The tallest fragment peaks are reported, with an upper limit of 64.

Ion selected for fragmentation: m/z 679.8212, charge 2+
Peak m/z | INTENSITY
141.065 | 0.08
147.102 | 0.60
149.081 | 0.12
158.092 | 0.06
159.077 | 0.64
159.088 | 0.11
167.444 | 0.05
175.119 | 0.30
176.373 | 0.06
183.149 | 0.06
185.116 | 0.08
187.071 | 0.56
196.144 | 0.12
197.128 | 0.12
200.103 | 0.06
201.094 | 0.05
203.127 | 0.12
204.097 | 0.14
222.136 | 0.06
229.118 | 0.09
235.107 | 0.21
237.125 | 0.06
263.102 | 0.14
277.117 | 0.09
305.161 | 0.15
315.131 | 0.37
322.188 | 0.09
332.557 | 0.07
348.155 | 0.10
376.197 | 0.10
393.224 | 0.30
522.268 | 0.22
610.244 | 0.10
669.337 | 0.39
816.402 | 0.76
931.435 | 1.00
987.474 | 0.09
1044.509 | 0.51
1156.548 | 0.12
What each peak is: 158.092 is y1-NH3, 159.077 is a2, 175.119 is y1, 187.071 is b2, 200.103 is AQ internal, 229.118 is ID internal, 235.107 is DF-CO internal, 263.102 is DF internal, 277.117 is FE internal, 305.161 is y2-NH3, 315.131 is b3, 322.188 is y2, 348.155 is FEA internal, 376.197 is y3-NH3, 393.224 is y3, 522.268 is y4, 669.337 is y5, 816.402 is y6, 931.435 is y7, 1044.509 is y8
Hits:
* DAQIDFFEAFR: firm
PTMs: none | Matched intensity: 74% | Protein: COP9 signalosome complex subunit 2 (MMYC01_206191, A0A175W0Z6) | Position in protein: 256-266 | Taxon: Madurella mycetomatis | Precursor neutral mass: 1357.628 Da | Stretches of unproven order: D1-A2

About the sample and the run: Organism(s): Madurella mycetomatis. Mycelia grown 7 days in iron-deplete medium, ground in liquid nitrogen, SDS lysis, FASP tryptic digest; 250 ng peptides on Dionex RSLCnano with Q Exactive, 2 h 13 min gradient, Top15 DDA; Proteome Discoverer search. Protease for the digest: trypsin. Which instrument and fragmentation? Q Exactive and HCD.